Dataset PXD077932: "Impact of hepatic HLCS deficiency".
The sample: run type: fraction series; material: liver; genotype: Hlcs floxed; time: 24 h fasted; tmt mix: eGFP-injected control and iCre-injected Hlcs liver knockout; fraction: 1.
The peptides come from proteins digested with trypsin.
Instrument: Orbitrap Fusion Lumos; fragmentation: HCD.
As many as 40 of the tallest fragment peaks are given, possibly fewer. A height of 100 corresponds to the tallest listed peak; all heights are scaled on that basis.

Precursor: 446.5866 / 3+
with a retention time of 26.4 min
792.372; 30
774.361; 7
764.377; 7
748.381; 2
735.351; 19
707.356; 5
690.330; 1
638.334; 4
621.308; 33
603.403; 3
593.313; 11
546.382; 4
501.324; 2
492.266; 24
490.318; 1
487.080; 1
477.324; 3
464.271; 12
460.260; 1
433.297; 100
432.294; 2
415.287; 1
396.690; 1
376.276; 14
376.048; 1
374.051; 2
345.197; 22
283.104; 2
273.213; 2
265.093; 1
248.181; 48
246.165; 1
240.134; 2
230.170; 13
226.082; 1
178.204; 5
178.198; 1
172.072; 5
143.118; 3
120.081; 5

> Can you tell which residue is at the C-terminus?
Lysine (K)

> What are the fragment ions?
* 376.276 = y(1)+ +K[TMT6plex]
* 433.297 = y(2)+ +G
* 546.382 = y(3)+ +I
* 603.403 = y(4)+ +G
* 345.197 = b(1)+ +[TMT6plex]-D
* 492.266 = b(2)+ +F
* 621.308 = b(3)+ +E
* 735.351 = b(4)+ +N
* 792.372 = b(5)+ +G
* 415.287 = y(2)-H2O+
* 774.361 = b(5)-H2O+
* 464.271 = a(2)+
* 593.313 = a(3)+
* 707.356 = a(4)+
* 764.377 = a(5)+
* 172.072 = int(NG)
* 120.081 = immonium F
* 230.170 = tag ion

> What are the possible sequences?
  [TMT6plex]-DFENGIGK[TMT6plex]	99%